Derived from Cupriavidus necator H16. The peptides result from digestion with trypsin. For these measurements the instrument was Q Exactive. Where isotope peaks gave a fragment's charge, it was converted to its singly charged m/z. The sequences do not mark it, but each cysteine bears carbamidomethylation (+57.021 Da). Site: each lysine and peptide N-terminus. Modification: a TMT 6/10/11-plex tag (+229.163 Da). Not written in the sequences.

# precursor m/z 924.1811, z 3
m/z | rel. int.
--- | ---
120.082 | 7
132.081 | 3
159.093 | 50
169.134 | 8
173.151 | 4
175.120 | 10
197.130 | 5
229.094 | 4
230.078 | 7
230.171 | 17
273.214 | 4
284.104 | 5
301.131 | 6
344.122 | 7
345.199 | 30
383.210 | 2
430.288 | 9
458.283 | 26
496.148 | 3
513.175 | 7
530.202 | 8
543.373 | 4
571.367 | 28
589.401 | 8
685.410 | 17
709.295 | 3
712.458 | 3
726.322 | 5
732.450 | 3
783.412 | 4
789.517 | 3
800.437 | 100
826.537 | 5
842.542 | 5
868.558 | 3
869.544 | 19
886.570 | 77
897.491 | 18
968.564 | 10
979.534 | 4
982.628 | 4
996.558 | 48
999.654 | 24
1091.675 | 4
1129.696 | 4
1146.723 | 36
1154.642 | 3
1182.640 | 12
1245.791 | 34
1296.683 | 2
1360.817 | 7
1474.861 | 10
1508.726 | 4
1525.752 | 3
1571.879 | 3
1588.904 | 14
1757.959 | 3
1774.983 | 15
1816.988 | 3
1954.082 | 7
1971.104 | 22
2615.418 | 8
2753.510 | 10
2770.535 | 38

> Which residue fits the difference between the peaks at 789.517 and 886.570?
Gap of 97.053 observed, consistent with residue mass 97.053 for proline (P).

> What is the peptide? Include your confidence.
DLINDPVWNNDVFLPTVGKR
Certainty: 99%

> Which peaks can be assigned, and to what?
120.082 imm(F)
159.093 imm(W)
169.134 PV-CO internal
175.120 y1+
197.130 PV internal
229.094 NN internal
230.078 ND internal
230.171 cleaved tag
301.131 WN internal
344.122 NND internal
345.199 b1+
383.210 PVW internal
430.288 a2+
458.283 b2+
530.202 WNND internal
543.373 a3+
571.367 b3+
589.401 y3+
685.410 b4+
712.458 PTVGK internal
726.322 PVWNND internal
783.412 b5-NH3+
789.517 y5+
800.437 b5+
868.558 y6-H2O+
869.544 y6-NH3+
886.570 y6+
897.491 b6+
968.564 a7+
979.534 b7-NH3+
982.628 y7-NH3+
996.558 b7+
999.654 y7+
1129.696 y8-NH3+
1146.723 y8+
1154.642 a8+
1182.640 b8+
1245.791 y9+
1296.683 b9+
1360.817 y10+
1474.861 y11+
1508.726 b11-NH3+
1525.752 b11+
1571.879 y12-NH3+
1588.904 y12+
1757.959 y13-NH3+
1774.983 y13+
1954.082 y15-NH3+
1971.104 y15+
2770.535 precursor+